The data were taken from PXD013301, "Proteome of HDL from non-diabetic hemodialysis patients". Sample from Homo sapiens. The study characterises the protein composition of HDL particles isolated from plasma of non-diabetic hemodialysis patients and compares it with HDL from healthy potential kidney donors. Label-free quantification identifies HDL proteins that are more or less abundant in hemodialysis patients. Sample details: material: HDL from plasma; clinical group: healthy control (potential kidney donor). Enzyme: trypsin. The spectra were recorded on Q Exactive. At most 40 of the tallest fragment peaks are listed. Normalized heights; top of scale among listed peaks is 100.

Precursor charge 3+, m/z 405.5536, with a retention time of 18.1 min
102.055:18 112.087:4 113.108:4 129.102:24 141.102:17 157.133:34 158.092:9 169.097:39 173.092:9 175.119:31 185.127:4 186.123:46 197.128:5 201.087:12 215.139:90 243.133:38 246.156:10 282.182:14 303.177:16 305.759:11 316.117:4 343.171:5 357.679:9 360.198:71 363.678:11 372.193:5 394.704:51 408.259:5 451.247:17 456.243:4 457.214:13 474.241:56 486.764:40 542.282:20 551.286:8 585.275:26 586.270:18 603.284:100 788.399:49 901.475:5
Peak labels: imm. E at 102.055 | imm. R-NH3 at 112.087 | internal AL-CO at 157.133 | y1-NH3 at 158.092 | internal EA-CO at 173.092 | y1 at 175.119 | internal AL at 185.127 | internal EA at 201.087 | a2 at 215.139 | b2 at 243.133 | y2 at 246.156 | y3 at 303.177 | y4-NH3 at 343.171 | y4 at 360.198 | y7²⁺ at 394.704 | y8²⁺ at 451.247 | y5-NH3 at 457.214 | y5 at 474.241 | y9²⁺ at 486.764 | y10-H2O²⁺ at 542.282 | y10²⁺ at 551.286 | y6-H2O at 585.275 | y6 at 603.284 | y7 at 788.399 | y8 at 901.475
Putative IDs:
1. LEALK[+57.0215]ENGGAR (confidence 90%)
Modified residues: carbamidomethylation on K5 | Molecular formula: C50H87N17O18 | Cleavages seen: 10 of 10 | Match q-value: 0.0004 | Measured neutral mass: 1213.639 Da